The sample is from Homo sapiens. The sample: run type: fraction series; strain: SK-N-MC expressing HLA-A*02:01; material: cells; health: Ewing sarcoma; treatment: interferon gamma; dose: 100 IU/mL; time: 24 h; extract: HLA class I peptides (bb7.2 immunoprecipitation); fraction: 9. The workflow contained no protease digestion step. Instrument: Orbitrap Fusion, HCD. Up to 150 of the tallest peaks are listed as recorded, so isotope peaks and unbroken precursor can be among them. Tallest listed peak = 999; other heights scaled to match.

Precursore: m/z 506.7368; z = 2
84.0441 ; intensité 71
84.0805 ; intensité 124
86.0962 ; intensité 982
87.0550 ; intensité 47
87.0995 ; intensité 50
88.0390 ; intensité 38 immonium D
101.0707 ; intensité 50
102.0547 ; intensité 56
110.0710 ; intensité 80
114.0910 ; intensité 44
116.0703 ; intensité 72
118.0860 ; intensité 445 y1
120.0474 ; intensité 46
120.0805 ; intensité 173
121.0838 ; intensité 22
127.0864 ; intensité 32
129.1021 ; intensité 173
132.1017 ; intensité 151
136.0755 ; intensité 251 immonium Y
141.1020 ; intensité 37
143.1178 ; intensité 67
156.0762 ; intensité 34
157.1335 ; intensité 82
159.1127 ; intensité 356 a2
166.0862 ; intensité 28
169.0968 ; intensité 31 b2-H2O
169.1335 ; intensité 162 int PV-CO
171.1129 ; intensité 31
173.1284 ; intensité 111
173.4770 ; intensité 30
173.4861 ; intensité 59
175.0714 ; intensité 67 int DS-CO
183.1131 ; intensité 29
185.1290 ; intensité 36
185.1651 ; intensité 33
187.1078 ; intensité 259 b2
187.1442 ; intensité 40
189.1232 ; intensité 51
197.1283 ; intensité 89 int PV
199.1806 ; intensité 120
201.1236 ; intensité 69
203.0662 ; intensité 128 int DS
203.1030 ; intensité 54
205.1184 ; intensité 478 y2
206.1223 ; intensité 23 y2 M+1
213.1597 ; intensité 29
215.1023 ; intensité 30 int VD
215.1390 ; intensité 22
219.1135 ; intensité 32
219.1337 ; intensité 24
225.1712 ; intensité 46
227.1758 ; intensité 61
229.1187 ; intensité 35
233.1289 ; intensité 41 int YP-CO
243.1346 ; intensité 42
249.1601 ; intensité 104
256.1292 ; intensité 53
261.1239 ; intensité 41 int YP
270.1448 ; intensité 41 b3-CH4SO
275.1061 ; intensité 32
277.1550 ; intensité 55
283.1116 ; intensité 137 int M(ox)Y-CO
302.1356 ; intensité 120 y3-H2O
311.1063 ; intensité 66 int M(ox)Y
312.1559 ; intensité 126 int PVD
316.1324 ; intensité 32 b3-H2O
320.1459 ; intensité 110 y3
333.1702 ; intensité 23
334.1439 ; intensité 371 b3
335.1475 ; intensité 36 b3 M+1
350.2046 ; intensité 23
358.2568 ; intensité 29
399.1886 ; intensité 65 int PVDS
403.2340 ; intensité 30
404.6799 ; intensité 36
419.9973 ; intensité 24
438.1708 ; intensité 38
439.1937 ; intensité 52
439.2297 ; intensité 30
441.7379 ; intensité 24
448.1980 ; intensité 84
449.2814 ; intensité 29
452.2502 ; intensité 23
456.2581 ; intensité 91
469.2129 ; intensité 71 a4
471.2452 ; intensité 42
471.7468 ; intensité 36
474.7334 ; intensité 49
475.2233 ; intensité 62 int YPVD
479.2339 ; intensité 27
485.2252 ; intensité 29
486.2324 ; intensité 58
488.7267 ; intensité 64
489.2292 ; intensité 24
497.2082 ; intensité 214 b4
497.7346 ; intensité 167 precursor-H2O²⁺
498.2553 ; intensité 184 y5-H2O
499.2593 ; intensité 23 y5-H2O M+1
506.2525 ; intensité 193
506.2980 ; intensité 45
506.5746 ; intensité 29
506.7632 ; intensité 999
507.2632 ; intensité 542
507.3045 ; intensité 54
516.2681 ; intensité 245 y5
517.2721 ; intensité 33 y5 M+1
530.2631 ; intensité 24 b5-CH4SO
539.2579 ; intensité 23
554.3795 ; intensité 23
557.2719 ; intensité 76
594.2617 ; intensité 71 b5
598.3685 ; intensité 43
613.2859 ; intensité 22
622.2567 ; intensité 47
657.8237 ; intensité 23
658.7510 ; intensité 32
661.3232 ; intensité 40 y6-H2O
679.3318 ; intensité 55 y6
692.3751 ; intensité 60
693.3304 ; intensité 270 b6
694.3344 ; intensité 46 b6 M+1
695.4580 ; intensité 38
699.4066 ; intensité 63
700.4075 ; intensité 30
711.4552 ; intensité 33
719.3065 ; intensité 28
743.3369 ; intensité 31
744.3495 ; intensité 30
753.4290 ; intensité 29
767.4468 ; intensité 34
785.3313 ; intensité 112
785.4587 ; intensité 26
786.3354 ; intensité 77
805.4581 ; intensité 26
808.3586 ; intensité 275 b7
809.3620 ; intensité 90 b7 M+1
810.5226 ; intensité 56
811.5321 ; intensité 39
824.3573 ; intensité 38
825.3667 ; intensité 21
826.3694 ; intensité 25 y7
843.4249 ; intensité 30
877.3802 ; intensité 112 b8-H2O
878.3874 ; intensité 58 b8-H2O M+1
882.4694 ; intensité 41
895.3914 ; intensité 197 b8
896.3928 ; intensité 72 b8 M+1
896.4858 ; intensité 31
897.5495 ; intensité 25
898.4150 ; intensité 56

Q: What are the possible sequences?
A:
  SVM(ox)YPVDSV: 99%

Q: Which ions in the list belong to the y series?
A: y1, y2, y3, y5, y6 and y7.

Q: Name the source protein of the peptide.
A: Mitoferrin-1 (SLC25A37, Q9NYZ2), residues 61 to 69.

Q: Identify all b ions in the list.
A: b2, b3, b4, b5, b6, b7 and b8.